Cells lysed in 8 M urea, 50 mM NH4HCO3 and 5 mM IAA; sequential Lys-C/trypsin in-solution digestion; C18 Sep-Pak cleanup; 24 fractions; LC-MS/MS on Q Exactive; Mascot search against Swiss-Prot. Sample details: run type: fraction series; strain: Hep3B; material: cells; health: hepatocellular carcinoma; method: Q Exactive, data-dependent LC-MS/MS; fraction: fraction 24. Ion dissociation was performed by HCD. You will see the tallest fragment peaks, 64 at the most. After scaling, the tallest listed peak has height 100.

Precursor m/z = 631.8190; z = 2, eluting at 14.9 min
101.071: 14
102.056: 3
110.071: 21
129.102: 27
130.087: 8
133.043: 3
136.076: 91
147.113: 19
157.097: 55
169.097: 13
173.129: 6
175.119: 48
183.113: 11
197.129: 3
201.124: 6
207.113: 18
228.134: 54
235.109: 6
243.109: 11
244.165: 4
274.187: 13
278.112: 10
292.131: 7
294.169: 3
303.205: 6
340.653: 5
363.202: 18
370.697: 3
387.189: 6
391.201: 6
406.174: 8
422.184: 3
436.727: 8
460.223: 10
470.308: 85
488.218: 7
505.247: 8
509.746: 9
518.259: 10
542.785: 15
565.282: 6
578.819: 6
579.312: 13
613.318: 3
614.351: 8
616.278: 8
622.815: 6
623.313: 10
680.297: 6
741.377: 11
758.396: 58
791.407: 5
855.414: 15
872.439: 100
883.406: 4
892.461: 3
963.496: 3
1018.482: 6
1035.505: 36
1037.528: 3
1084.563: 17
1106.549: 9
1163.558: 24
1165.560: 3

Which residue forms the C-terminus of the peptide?
Arginine, symbol R.

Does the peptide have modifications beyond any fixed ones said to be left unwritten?
Yes, record carbamidomethylation on C7.

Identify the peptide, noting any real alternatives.
* VGAYNQC[Carbamidomethyl]PVVR (confidence 0.99)

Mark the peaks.
175.12: y1
274.19: y2
470.31: y4
758.40: y6
872.44: y7
436.73: y7^2
1035.51: y8
518.26: y8^2
1106.55: y9
1163.56: y10
157.10: b2
228.13: b3
391.20: b4
505.25: b5
613.32: y5-17
741.38: y6-17
855.41: y7-17
1018.48: y8-17
509.75: y8-17^2
488.22: b5-17
616.28: b6-17
129.10: a2
363.20: a4
622.82: parent-18^2
623.31: parent-17^2
197.13: int. PV
207.11: int. AY-28
235.11: int. AY
243.11: int. NQ
278.11: int. YN
292.13: int. GAY
406.17: int. YNQ
101.07: immonium Q
133.04: immonium C(cam)
136.08: immonium Y

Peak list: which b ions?
b2, b3, b4 and b5.

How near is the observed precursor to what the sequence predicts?
Error -0.2 ppm vs. calculated m/z 631.8191.

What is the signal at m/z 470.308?
At m/z 470.308: y4, corresponding to the last 4 residues (PVVR), charge 1+.